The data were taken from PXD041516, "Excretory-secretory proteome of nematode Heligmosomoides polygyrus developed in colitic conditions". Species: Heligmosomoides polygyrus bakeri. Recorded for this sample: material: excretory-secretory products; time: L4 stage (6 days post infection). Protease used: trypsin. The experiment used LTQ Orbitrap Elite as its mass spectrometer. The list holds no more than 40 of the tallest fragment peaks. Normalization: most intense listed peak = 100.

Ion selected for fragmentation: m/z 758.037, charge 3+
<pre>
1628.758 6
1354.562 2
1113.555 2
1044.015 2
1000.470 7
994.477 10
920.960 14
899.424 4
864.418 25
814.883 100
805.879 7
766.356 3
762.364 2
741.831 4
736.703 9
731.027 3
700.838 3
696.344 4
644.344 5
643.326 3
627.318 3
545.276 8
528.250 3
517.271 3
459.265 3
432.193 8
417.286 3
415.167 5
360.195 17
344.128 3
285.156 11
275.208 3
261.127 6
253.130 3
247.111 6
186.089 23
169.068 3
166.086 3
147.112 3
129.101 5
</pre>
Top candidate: ANVM(ox)LVPMDATITHDDDAAKK
Estimated confidence: 99%
Elemental formula: C95H158N26O34S2
Calculated monoisotopic mass: 2271.0875 Da
Intensity explained: 94%
Protein match: SCP domain-containing protein (HPBE_LOCUS2941, A0A183F9U8)
Residues: 107-127
Observed mass: 2271.089 Da
Residues the ladder does not order: A1-N2, A10-T11
Marked peaks: 147.112 y1 +K; 275.208 y2 +K; 417.286 y4 +AA; 762.364 y7 +DDD; 899.424 y8 +H; 1000.470 y9 +T; 1113.555 y10 +I; 643.326 y12^2 +AT; 700.838 y13^2 +D; 766.356 y14^2 +M; 1628.758 y15 +P; 814.883 y15^2; 864.418 y16^2 +V; 920.960 y17^2 +L; 994.477 y18^2 +M(ox); 1044.015 y19^2 +V; 696.344 y19^3; 186.089 b2 +AN; 285.156 b3 +V; 432.193 b4 +M(ox); 545.276 b5 +L; 644.344 b6 +V; 129.101 y1-H2O; 805.879 y15-H2O^2; 415.167 b4-NH3; 528.250 b5-NH3; 627.318 b6-NH3; 736.703 precursor-CH4SO^3; 247.111 VM(ox) internal; 261.127 M(ox)L internal; 344.128 PMD internal; 360.195 VM(ox)L internal; 459.265 VM(ox)LV internal